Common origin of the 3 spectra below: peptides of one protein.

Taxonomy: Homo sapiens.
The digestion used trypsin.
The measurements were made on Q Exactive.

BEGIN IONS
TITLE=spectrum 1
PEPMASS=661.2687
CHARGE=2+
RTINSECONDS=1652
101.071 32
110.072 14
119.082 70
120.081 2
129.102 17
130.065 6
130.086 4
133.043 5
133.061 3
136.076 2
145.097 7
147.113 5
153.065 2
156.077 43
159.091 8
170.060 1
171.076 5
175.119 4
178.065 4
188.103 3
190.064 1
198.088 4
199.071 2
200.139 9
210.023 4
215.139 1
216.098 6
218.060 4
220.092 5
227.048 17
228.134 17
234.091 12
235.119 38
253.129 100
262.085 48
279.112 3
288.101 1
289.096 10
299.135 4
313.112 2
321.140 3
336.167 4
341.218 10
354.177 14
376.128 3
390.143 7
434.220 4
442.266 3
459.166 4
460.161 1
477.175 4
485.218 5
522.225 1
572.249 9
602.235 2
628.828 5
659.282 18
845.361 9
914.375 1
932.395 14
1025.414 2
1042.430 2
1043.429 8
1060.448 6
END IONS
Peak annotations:
101.07	immonium Q
110.07	immonium H
133.04	immonium C(cam)
156.08	y1
159.09	immonium W
188.10	internal QS-CO
198.09	internal QS-H2O
216.10	internal QS
234.09	a2
235.12	y2-H2O
253.13	y2
262.09	b2
289.10	internal C[Carbamidomethyl]Q
321.14	y6-H2O²⁺
336.17	y3-H2O
354.18	y3
376.13	internal C[Carbamidomethyl]QS
390.14	b3
459.17	b4-H2O
477.18	b4
485.22	y4
572.25	y5
602.24	y10-NH3²⁺
659.28	y6
845.36	y7
914.38	y8-H2O
932.40	y8
1042.43	y9-H2O
1043.43	y9-NH3
1060.45	y9
Interpretation: TC[Carbamidomethyl]QSWSSMTPH
Probability: 0.99

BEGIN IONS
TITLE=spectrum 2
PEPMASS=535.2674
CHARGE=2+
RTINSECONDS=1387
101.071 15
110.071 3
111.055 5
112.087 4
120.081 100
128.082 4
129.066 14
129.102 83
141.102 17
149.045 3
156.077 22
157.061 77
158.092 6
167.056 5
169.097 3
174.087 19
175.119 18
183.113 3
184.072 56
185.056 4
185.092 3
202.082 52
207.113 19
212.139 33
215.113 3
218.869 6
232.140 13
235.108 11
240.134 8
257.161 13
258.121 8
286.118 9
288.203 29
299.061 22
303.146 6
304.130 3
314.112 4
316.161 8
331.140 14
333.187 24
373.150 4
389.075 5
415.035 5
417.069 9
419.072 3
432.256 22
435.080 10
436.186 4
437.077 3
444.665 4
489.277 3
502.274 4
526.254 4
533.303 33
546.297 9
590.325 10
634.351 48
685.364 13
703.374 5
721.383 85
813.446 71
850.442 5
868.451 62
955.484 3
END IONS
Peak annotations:
112.09	immonium R-NH3
120.08	immonium F
158.09	y1-NH3
174.09	a2
175.12	y1
184.07	b2-H2O
202.08	b2
207.11	internal SF-CO
215.11	y2-NH3
232.14	y2
235.11	internal SF
316.16	y3-NH3
331.14	b3-H2O
333.19	y3
432.26	y4
436.19	b4
533.30	y5
634.35	y6
703.37	y7-H2O
721.38	y7
850.44	y8-H2O
868.45	y8
955.48	y9
Interpretation: [Carbamidomethyl]-GSFSTTVTGR
Probability: 0.85

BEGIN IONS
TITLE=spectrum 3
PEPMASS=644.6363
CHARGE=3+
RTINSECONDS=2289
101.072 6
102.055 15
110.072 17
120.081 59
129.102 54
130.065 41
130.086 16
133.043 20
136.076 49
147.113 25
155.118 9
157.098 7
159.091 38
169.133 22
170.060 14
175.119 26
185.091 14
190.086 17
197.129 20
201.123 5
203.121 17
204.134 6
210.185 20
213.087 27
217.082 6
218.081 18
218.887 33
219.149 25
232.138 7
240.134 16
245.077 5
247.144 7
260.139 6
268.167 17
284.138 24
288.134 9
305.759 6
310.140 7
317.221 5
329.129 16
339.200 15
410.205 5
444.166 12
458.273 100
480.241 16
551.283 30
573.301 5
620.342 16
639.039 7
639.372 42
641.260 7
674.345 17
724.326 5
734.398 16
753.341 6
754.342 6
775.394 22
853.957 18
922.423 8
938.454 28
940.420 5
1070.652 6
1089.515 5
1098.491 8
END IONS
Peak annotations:
133.04	immonium C(cam)
136.08	immonium Y
159.09	immonium W
175.12	y1
185.09	a2
213.09	b2
240.13	internal AAP
268.17	internal PVA
310.14	b3
339.20	internal PVAA
458.27	y4
480.24	b5
551.28	b6
573.30	y5
674.35	y6
753.34	y13-H2O²⁺
775.39	y7
938.45	y8
1098.49	y9
Interpretation: PDPVAAPWC[Carbamidomethyl]YTTDPSVR
Probability: 0.99

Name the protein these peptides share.
Apolipoprotein(a) (LPA, P08519).